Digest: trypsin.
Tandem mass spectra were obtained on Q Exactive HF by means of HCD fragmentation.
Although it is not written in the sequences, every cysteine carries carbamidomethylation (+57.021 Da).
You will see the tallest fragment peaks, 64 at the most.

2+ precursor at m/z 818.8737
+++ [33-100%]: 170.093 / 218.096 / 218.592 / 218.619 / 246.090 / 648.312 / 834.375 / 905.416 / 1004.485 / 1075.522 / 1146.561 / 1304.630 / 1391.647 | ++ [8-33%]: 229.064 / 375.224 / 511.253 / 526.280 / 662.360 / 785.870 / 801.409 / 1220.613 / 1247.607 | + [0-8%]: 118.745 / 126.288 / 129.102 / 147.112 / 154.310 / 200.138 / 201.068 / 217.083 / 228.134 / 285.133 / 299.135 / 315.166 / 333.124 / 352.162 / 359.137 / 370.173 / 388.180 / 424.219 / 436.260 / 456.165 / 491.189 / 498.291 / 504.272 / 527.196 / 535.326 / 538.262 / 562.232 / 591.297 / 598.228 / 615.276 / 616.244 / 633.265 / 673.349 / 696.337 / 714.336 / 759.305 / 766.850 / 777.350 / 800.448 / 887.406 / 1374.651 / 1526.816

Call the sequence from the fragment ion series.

The precursor's neutral mass is 1635.733 Da, given m/z 818.8737 and charge 2+.

y ions in order from the C-terminus, measured from water plus a proton (19.018):
y1 147.112: +128.094 = K
y ion 424.219: +277.107 = a mass that would fit N + Y
y ion 511.253: +87.034 = S
y ion 648.312: +137.059 = H
y ion 777.350: +129.038 = E
y ion 834.375: +57.025 = G
y ion 905.416: +71.041 = A
y ion 1004.485: +99.069 = V
y ion 1075.522: +71.037 = A
y ion 1146.561: +71.039 = A
y ion 1247.607: +101.046 = T
y ion 1304.630: +57.023 = G
y ion 1391.647: +87.017 = S
Last y ion to MH+: 245.09 = a mass that would fit M + N

The b series goes from the N-terminus, and its starting value is a proton (1.007):
b2 246.090: +245.083 = a mass that would fit M + N
b3 333.124: +87.034 = S
b5 491.189: +158.065 = a mass that would fit A + S, or G + T
b6 562.232: +71.043 = A
b7 633.265: +71.033 = A

From these steps alone: [gap 245.083]SGTAAVAGEHS[gap 277.107]K.

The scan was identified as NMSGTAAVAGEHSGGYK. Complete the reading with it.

- NM: calculated 245.083, observed 245.083
- GGY: calculated 277.106, observed 277.107
Peptide mass: 1635.731 Da (calculated).

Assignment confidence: 99%
Ion assignments: 905.416 = y9, 834.375 = y8, 1075.522 = y11, 1004.485 = y10, 218.096 = a2, 246.090 = b2, 1391.647 = y15, 1146.561 = y12, 1304.630 = y14, 648.312 = y6, 511.253 = y5, 229.064 = b2-NH3, 1247.607 = y13, 616.244 = b7-NH3, 777.350 = y7, 424.219 = y4, 333.124 = b3, 887.406 = y9-H2O, 696.337 = y15(2+), 562.232 = b6, 147.112 = y1, 228.134 = int VAG, 633.265 = b7, 491.189 = b5, 538.262 = y11(2+), 129.102 = y1-H2O, 1374.651 = y15-NH3, 714.336 = b8-H2O